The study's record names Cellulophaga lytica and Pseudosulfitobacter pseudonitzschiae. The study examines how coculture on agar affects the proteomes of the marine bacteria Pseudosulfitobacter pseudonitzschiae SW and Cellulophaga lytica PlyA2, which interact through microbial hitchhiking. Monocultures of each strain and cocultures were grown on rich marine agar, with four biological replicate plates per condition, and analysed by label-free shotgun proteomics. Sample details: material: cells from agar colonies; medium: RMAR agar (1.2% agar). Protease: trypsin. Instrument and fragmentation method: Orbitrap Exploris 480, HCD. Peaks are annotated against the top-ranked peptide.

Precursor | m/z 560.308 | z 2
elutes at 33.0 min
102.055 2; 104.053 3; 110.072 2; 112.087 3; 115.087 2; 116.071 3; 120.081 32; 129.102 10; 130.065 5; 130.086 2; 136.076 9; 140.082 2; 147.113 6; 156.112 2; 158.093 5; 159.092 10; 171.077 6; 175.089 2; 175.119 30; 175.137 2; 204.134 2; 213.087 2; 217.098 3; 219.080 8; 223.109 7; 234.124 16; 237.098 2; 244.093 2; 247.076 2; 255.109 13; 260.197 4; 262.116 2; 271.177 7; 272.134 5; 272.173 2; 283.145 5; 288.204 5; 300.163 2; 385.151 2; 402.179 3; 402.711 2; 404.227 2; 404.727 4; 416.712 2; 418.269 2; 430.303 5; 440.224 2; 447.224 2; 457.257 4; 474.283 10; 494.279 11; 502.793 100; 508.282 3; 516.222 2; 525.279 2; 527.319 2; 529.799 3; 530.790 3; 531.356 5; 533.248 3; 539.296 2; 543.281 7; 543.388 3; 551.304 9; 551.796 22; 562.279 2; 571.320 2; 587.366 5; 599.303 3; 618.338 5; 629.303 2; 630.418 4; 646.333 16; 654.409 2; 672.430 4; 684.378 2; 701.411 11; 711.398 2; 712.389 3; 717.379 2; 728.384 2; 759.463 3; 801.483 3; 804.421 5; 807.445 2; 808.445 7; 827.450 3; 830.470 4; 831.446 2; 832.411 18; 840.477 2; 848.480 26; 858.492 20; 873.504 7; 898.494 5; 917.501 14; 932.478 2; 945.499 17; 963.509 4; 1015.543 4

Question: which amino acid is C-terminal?
Arginine, symbol R.

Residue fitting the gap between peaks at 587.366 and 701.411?
Gap of 114.045 observed, consistent with residue mass 114.043 for asparagine (N).

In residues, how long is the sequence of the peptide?
Its length is 8 residues.

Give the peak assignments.
y1 +R 175.119, y2 +L 288.204, y3 +W 474.283, y4 +L 587.366, y5 +N 701.411, y6 +F 848.480, y7(2+) +R 502.793, b2 +DR 272.134, b4 +FN 533.248, b5 +L 646.333, b6 +W 832.411, b6(2+) 416.712, b7 +L 945.499, y1-17 158.093, y2-17 271.177, y3-17 457.257, y5-17 684.378, y6-17 831.446, y7-17(2+) 494.279, b2-17 255.109, b3-17 402.179, b4-17 516.222, b5-17 629.303, a5 618.338, a6 804.421, a7 917.501, parent-18(2+) 551.304, parent-17(2+) 551.796, immonium R-17 112.087, immonium F 120.081, immonium W 159.092

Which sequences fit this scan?
- DRFNLWLR: near certain

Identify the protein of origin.
Cell cycle protein (Celly_0780, F0RCD5, Cellulophaga lytica), residues 261 to 268.

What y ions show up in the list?
y1, y2, y3, y4, y5, y6 and y7.